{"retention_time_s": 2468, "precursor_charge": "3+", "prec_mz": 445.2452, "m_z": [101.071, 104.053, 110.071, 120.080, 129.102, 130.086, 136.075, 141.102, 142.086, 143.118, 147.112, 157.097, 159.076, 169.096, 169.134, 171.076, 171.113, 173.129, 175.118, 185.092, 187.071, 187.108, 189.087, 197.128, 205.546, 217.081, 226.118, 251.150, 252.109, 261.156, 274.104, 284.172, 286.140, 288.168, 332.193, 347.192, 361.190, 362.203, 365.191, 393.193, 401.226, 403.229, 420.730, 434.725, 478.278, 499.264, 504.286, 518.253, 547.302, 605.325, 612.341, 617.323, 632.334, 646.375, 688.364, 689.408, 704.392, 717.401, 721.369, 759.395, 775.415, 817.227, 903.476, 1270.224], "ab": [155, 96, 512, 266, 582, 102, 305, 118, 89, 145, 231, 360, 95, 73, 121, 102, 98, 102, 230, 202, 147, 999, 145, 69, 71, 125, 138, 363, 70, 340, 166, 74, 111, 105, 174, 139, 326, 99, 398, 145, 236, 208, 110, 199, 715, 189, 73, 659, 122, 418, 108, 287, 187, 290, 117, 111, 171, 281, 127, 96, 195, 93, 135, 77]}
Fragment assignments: Imm-H (110.071) | y(1)-H2O (129.102) | y(1)-NH3 (130.086) | y(1) (147.112) | b(2) (251.150) | y(2) (261.156) | internal AVD (286.140) | b(5)^2+ (288.168) | y(3) (332.193) | b(3) (365.191) | y(4) (403.229) | b(4) (478.278) | y(5) (518.253) | y(6) (617.323) | b(6) (646.375) | y(7) (688.364) | a(7) (689.408) | b(7) (717.401) | y(8) (759.395)
Best candidate: LHNLPAAVDAANK
Probability correct: 99%
Runners-up: -
Calculated monoisotopic mass: 1332.7150 Da; Precursor mass error: -0.9 ppm; Bond coverage: 11 of 12; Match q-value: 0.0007

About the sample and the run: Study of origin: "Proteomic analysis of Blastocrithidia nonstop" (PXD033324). Sample details: organism: Blastocrithidia nonstop; strain: p57; material: cells; extract: tryptic peptides (FASP). The peptides come from proteins digested with trypsin. Data were collected with HCD fragmentation on LTQ Orbitrap Elite.